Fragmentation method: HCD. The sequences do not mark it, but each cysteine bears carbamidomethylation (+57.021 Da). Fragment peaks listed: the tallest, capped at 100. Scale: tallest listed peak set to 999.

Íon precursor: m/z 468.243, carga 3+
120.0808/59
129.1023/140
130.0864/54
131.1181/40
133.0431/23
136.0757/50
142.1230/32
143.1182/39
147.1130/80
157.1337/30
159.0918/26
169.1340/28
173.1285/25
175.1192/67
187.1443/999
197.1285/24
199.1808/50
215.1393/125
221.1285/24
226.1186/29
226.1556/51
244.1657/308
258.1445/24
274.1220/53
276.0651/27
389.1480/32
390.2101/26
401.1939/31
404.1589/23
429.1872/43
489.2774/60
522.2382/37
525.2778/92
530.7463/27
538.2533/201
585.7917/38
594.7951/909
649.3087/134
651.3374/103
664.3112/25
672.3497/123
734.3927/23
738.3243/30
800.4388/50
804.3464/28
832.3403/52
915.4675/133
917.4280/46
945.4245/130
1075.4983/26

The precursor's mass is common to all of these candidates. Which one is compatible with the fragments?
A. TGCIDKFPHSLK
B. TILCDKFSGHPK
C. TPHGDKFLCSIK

Option B: TILCDKFSGHPK. Ion types: b and y; matched: 2 for A, 11 for B and 2 for C.

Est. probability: 99%
Fragment annotation:
mz,ion
120.0808,F immonium
129.1023,y1-H2O
130.0864,y1-NH3
133.0431,C(cam) immonium
147.1130,y1
187.1443,a2
197.1285,b2-H2O
215.1393,b2
226.1556,y2-H2O
244.1657,y2
274.1220,internal LC
276.0651,internal CD
389.1480,internal LCD
404.1589,internal CDK
429.1872,internal FSGH
525.2778,y5
538.2533,y9²⁺
585.7917,y10-H2O²⁺
594.7951,y10²⁺
651.3374,y11²⁺
672.3497,y6
800.4388,y7
915.4675,y8
1075.4983,y9